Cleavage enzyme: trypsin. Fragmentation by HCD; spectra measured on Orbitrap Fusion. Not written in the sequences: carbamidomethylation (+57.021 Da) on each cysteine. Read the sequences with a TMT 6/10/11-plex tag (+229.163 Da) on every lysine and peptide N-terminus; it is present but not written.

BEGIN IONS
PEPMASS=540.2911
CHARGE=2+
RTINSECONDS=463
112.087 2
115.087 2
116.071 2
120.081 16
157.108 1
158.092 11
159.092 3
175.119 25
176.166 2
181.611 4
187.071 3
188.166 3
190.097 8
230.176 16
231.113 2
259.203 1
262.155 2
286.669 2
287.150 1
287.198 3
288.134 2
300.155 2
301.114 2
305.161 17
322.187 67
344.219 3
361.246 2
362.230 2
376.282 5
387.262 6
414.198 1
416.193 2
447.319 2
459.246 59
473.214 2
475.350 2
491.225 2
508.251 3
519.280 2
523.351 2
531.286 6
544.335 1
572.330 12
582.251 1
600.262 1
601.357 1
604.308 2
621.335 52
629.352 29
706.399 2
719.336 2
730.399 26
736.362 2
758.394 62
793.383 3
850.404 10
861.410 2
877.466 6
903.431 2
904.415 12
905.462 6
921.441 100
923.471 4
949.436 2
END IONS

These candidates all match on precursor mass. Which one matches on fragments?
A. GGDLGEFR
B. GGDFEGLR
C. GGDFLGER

A fits best.

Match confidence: high, 99%
Fragment matches:
m/z 112.09: immonium R-NH3
m/z 120.08: immonium F
m/z 157.11: y1-H2O
m/z 158.09: y1-NH3
m/z 175.12: y1
m/z 187.07: GE internal
m/z 300.16: LGE internal
m/z 305.16: y2-NH3
m/z 322.19: y2
m/z 344.22: b2
m/z 459.25: b3
m/z 491.23: y4-NH3
m/z 508.25: y4
m/z 531.29: precursor-H2O²⁺
m/z 572.33: b4
m/z 601.36: a5
m/z 604.31: y5-NH3
m/z 621.34: y5
m/z 629.35: b5
m/z 719.34: y6-NH3
m/z 730.40: a6
m/z 736.36: y6
m/z 758.39: b6
m/z 793.38: y7
m/z 877.47: a7
m/z 905.46: b7